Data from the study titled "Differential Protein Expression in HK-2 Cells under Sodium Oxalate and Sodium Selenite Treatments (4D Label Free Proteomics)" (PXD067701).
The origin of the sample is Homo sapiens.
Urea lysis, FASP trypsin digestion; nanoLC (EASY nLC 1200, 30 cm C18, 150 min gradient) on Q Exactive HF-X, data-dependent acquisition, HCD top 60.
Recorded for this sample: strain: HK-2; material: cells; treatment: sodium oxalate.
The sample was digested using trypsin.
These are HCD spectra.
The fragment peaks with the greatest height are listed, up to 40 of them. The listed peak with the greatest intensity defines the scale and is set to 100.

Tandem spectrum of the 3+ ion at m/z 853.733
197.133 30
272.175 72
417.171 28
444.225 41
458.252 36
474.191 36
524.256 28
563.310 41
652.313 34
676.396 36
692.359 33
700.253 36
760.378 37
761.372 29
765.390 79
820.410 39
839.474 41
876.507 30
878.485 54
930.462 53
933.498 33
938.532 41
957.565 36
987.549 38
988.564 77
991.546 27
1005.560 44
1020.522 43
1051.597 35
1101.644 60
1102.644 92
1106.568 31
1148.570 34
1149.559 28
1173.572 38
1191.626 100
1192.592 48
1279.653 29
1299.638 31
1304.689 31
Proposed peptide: [Acetyl]-STEGGFGGTSSSDAQQSLQSFWPR
Certainty: 90%
Other possibilities: none found
PTMs: acetylation on the N-terminus | Formula: C109H159N31O41 | Calculated monoisotopic mass: 2558.1310 Da | Bond coverage: 8 of 23 | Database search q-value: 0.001 | Protein's organism: Homo sapiens | Neutral mass: 2558.177 Da | Order not fixed by the main ion series: S1-G5, F6-Q15, S20-F21, P23-R24
Interpreted peaks:
mz,ion
272.175,y2+
1020.522,y8+
820.410,y6+
458.252,y3+
474.191,b5+
1148.570,y9+
692.359,y5+
933.498,y7+